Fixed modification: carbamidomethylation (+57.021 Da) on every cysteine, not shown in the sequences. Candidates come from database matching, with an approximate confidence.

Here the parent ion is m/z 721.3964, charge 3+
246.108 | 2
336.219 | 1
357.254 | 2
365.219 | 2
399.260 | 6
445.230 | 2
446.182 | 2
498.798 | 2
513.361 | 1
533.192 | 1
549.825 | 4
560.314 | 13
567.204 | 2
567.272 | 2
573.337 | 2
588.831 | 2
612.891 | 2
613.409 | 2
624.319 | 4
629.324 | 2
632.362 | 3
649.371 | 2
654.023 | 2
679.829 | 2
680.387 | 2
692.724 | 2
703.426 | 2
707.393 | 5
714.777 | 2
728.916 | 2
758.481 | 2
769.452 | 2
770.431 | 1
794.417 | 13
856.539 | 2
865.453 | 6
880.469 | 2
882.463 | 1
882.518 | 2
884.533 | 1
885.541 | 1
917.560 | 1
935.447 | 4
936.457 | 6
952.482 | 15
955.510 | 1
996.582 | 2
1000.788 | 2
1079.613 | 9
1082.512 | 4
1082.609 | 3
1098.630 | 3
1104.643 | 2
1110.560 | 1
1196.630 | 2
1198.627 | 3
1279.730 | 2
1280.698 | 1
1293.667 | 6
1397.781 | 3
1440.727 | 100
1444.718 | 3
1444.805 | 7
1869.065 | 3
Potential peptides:
- ALK[+86.0368]QIEINTISASFGGLASR [35%]
Measured neutral mass: 2161.167 Da
Interpreted peaks: y6 560.314, y7 707.393, y8 794.417, y9 865.453, y10 952.482, y17²⁺ 882.463, b3 399.260, b6 769.452, b7 882.518, b8 996.582, b8²⁺ 498.798, b11²⁺ 649.371, y10-NH3 935.447, b9-H2O 1079.613, b11-H2O 1279.730, b11-NH3 1280.698, internal-SAS 246.108

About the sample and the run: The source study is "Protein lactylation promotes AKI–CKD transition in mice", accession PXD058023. The sample material stems from Mus musculus. Sample details: material: kidney. Proteolysis: trypsin. Spectra from timsTOF Pro. Multiply charged fragments may be listed at their singly charged m/z, since the data were charge-deconvoluted.